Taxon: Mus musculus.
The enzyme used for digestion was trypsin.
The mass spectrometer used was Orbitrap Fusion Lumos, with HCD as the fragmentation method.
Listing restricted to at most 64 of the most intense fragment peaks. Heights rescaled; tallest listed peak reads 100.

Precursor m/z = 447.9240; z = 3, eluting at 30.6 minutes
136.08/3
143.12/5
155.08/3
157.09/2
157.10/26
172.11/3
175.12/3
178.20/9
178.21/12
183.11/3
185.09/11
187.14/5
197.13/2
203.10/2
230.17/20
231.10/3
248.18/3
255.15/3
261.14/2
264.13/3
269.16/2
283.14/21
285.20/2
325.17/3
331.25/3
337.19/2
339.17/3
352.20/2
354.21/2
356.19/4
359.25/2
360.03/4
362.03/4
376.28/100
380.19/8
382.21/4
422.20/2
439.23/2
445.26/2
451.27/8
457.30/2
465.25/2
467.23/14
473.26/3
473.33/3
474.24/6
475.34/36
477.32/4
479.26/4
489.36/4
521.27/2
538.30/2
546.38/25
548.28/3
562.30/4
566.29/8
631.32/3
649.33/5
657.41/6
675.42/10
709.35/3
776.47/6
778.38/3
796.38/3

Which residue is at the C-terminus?
Lysine (K)

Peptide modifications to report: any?
Yes, as follows: a TMT 6/10/11-plex tag on K11.

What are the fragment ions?
y1 = 376.28 | y2 = 475.34 | y3 = 546.38 | y4 = 675.42 | y5 = 776.47 | y8³⁺ = 354.21 | b2 = 185.09 | b4 = 339.17 | b5 = 467.23 | b6 = 566.29 | b8 = 796.38 | y1-NH3 = 359.25 | y4-H2O = 657.41 | b3-H2O = 264.13 | b6-H2O = 548.28 | b7-H2O = 649.33 | b8-H2O = 778.38 | a2 = 157.10 | a5 = 439.23 | a6 = 538.30 | int PG = 155.08 | int TE-CO = 203.10 | int TE = 231.10 | int PGQ = 283.14 | int PPGQ = 380.19 | int PGQV = 382.21 | int PPGQV = 479.26 | tag ion = 230.17

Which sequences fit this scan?
SPPGQVTEAVK(tmt)
Estimated probability: 0.99
Other possibilities: none in contention